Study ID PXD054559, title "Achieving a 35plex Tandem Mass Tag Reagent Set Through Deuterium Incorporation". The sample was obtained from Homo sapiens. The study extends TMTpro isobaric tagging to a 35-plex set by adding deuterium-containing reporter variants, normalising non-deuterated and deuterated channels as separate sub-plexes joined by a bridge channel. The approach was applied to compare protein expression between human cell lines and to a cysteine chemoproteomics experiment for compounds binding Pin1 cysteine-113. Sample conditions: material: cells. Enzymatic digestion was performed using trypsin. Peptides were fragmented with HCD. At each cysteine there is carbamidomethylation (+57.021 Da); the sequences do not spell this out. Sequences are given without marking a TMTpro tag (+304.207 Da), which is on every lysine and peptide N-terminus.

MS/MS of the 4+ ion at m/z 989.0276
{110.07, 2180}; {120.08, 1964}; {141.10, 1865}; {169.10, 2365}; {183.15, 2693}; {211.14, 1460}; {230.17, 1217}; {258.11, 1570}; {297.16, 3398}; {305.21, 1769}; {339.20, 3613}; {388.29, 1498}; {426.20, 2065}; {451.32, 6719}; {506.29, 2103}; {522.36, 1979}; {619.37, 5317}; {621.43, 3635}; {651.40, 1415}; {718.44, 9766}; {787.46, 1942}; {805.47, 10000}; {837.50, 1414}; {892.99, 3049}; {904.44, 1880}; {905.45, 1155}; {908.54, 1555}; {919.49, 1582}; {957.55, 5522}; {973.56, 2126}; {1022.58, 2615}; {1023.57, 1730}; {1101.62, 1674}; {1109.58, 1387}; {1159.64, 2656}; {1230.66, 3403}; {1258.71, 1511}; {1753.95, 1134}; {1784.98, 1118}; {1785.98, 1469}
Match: NSLVSPAQEPAPLQTAMEPQTTVVHNATDGIK (fairly confident)
PTMs: only the fixed ones
Elemental formula: C159[13C]14H284N42[15N]4O56S
Calculated mass: 3952.0861 Da
Precursor mass error: -1.2 ppm
Matched intensity: 79%
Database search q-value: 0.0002
Source protein: Calcium/calmodulin-dependent protein kinase type II subunit gamma (CAMK2G, Q13555)
Residues the ladder does not order: N1-S2, P6-A7, P10-E18, P19-V23, T28-D29, G30-I31
Annotation:
{110.07, 2180} = imm(H); {120.08, 1964} = unknown; {141.10, 1865} = internal PA-CO; {169.10, 2365} = internal PA; {183.15, 2693} = internal PL-CO; {211.14, 1460} = internal PL; {230.17, 1217} = unknown; {258.11, 1570} = internal QE; {297.16, 3398} = internal PAQ; {305.21, 1769} = intact tag; {339.20, 3613} = internal PLQ; {388.29, 1498} = unknown; {426.20, 2065} = internal PAQE; {451.32, 6719} = y1+; {506.29, 2103} = b2+; {522.36, 1979} = unknown; {619.37, 5317} = b3+; {621.43, 3635} = y3+; {651.40, 1415} = unknown; {718.44, 9766} = b4+; {787.46, 1942} = b5-H2O+; {805.47, 10000} = b5+; {837.50, 1414} = y5+; {892.99, 3049} = y14++; {904.44, 1880} = unknown; {905.45, 1155} = unknown; {908.54, 1555} = y6+; {919.49, 1582} = unknown; {957.55, 5522} = unknown; {973.56, 2126} = b7+; {1022.58, 2615} = y7+; {1023.57, 1730} = unknown; {1101.62, 1674} = b8+; {1109.58, 1387} = unknown; {1159.64, 2656} = y8+; {1230.66, 3403} = b9+; {1258.71, 1511} = y9+; {1753.95, 1134} = unknown; {1784.98, 1118} = y14+; {1785.98, 1469} = y14+ isotope